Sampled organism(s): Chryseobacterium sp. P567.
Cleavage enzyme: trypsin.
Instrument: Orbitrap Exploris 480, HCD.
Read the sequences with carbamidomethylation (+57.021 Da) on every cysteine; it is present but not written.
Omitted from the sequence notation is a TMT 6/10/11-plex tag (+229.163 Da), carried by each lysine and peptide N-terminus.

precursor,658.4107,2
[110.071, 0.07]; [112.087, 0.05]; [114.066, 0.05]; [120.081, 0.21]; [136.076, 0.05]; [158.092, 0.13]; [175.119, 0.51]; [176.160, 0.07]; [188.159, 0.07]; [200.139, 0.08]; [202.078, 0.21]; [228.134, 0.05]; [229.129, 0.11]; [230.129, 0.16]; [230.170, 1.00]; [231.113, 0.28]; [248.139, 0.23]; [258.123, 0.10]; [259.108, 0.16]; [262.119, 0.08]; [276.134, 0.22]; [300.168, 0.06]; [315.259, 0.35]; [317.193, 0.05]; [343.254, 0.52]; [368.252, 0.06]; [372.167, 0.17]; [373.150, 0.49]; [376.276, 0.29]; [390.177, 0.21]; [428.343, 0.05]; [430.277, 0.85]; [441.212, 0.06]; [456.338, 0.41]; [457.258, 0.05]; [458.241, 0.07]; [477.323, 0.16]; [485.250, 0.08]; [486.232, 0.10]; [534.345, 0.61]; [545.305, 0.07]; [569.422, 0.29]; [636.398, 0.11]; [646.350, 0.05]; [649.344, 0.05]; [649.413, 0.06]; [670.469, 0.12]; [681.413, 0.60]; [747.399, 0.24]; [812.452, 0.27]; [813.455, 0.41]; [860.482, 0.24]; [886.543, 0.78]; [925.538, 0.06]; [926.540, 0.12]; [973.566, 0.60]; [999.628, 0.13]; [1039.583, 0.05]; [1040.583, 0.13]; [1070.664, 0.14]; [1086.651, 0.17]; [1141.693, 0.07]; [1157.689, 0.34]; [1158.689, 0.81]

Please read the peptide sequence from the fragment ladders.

With m/z 658.4107 and charge 2+, the precursor has a neutral mass of 1314.807 Da.

y ladder, read from the C-terminal end, beginning with water plus a proton (19.018):
y1 175.119: +156.101 = R
y3 317.193: +142.074 = possibly A + A
y4 430.277: +113.084 = L/I
y5 545.305: +115.028 = D
y6 646.350: +101.045 = T
y7 747.399: +101.049 = T
y8 860.482: +113.083 = L/I
y9 973.566: +113.084 = L/I
End of the y ladder to MH+: 342.25 = L/I with the terminal +229.16

The b ladder begins at 1.007 (a proton) and is read from the N-terminus:
b1 343.254: +342.247 = L/I with the terminal +229.16
b2 456.338: +113.084 = L/I
b3 569.422: +113.084 = L/I
b4 670.469: +101.047 = T
b6 886.543: +216.074 = perhaps D + T, or E + S (order unknown)
b7 999.628: +113.085 = L/I
b8 1070.664: +71.036 = A
b9 1141.693: +71.029 = A
Beyond the last b ion, up to the whole peptide (MH+, less water): 156.11 = R

For the matched peptide, ILITTDLAAR, the calculated mass is 1314.807 Da. These steps cannot tell L from I.

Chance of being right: 99%
Peak assignments: y(1) 175.12; y(3) 317.19; y(4) 430.28; y(5) 545.31; y(6) 646.35; y(7) 747.40; y(8) 860.48; y(9) 973.57; b(1) 343.25; b(2) 456.34; b(3) 569.42; b(4) 670.47; b(6) 886.54; b(7) 999.63; b(8) 1070.66; b(9) 1141.69; y(1)-NH3 158.09; y(2)-NH3 229.13; y(3)-NH3 300.17; a(1) 315.26; a(2) 428.34; immonium R-NH3 112.09; intact tag 230.17